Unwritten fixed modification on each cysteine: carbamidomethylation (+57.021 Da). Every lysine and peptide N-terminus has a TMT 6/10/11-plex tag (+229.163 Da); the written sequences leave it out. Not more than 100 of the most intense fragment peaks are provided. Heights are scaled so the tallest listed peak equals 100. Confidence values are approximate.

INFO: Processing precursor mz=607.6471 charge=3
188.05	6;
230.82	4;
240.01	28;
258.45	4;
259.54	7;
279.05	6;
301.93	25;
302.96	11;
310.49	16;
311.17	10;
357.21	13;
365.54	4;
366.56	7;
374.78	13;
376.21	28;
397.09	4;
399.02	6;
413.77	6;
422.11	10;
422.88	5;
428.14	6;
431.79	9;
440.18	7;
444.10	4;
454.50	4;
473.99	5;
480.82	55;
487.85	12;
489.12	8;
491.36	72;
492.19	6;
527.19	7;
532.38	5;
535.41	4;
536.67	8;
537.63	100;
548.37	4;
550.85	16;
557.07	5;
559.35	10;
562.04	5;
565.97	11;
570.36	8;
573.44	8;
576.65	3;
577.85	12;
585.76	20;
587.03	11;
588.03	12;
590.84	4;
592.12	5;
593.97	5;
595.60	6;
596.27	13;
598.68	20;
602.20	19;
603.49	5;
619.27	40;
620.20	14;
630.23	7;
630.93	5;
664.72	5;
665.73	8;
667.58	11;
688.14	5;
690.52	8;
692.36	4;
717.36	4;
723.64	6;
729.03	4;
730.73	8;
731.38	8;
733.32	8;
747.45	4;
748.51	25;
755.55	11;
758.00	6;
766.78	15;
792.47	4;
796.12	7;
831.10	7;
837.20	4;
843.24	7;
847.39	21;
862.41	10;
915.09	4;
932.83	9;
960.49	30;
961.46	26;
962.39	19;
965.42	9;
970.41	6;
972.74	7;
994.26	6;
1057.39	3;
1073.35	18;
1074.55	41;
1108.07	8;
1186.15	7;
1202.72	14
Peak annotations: y1 +K at 376.21 | y2 +D at 491.36 | y3 +Q at 619.27 | y3++ at 310.49 | y4 +E at 748.51 | y4++ at 374.78 | y6++ +IL at 487.85 | b6 at 847.39 | b7 +I at 960.49 | b7++ at 480.82 | b8++ +L at 537.63 | b9 +E at 1202.72 | y4-NH3 at 731.38 | y2 M+1 at 492.19 | y3 M+1 at 620.20
Peptide: DDANSDILEQDK, almost certain
Mods: only the fixed ones; Elemental formula: C70[13C]8H127N17[15N]2O30; Calculated monoisotopic mass: 1819.9205 Da; Error: -0.6 ppm; Explained intensity: 38%; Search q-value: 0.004; From protein: Nuclear receptor coactivator 7 (Ncoa7, Q6DFV7); Residues: 46-57; Observed mass: 1819.919 Da; Order not fixed by the main ion series: D1-D6

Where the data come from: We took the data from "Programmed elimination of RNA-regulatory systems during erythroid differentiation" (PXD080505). Species listed for the study: Homo sapiens and Mus musculus. Experimental condition: material: sorted blood reticulocytes; method: TMT multiplexed, SPS-MS3 with FAIMS; fraction: BPRP fraction 04. Protein digestion was performed with trypsin. Frag. method: CID. Expect fragment mass errors of up to 0.5 m/z.